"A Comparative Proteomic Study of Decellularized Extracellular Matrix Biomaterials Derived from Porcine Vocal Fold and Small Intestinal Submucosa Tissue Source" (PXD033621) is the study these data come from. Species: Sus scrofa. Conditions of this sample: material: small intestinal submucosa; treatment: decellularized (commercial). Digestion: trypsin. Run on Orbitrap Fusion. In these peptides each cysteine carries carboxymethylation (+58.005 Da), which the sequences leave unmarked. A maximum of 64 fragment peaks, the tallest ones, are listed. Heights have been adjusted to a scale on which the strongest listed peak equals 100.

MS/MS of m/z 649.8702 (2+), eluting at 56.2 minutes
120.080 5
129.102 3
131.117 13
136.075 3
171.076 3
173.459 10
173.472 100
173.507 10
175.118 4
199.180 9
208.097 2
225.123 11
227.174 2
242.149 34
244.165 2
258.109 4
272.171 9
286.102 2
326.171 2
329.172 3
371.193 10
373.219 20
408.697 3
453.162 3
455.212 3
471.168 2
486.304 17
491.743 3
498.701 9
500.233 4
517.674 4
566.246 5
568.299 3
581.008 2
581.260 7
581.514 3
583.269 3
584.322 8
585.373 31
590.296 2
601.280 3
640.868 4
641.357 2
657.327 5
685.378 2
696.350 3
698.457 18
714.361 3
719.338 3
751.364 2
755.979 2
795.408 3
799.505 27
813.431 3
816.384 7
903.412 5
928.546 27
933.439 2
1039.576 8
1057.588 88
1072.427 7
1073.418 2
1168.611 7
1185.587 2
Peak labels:
175.12  y1
225.12  b2-NH3
242.15  b2
258.11  int QE
272.17  y2
371.19  b3
373.22  y3
486.30  y4
500.23  b4
583.27  b5-H2O
584.32  y10-H2O++
585.37  y5
601.28  b5
640.87  parent-H2O++
641.36  parent-NH3++
696.35  b6-H2O
698.46  y6
714.36  b6
799.51  y7
813.43  b7
928.55  y8
1039.58  y9-H2O
1057.59  y9
1168.61  y10-NH3
Best hit: LQEETLVITPR
Estimated confidence: 0.99
Modified residues: none
Monoisotopic mass: 1297.7242 Da
Matched intensity: 57%
Bond coverage: 9 of 10
Order not fixed by the main ion series: L1-Q2